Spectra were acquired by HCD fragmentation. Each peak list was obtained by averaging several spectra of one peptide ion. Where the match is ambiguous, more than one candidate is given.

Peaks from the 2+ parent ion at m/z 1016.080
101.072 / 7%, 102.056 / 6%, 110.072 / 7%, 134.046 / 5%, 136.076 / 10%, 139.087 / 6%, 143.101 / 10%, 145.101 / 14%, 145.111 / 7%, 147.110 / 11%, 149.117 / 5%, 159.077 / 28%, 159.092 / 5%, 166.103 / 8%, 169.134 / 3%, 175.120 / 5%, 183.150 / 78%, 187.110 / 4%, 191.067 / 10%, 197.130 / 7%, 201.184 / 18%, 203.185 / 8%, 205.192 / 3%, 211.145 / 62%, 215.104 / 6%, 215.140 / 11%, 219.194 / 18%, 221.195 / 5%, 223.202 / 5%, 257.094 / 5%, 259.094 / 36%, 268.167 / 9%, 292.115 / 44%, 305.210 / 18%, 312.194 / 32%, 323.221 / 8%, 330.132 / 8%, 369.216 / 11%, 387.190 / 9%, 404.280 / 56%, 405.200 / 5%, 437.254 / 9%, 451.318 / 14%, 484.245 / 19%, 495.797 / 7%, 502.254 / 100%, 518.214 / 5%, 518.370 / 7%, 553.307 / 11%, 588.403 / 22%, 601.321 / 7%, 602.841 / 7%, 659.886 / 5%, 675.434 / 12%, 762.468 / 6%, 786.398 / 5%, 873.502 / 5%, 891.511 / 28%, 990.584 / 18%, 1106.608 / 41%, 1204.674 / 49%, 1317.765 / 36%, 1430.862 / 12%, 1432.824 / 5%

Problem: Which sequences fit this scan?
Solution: (itraq8)-VIASSEVDVLLVPLTGD
Match confidence: 0.99

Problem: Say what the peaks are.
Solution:
- y5, 502.25
- int. PL-CO, 183.15
- int. PL, 211.15
- b1, 404.28
- b9, 1204.67
- y3, 292.12
- b10, 1317.77
- int. PLT, 312.19
- int. AS, 159.08
- b6, 891.51
- b3, 588.40
- y5-H2O, 484.25
- intact tag, 305.21
- b7, 990.58
- b4, 675.43
- b11, 1430.86
- int. LT, 215.14
- int. PLTG, 369.22
- y2, 191.07
- y4-H2O, 387.19
- y6, 601.32
- int. VP, 197.13
- b5, 762.47
- int. VD, 215.10
- Imm-E, 102.06
- y4, 405.20
- y1, 134.05
- b6-H2O, 873.50
- int. VD-CO, 187.11
- int. VP-CO, 169.13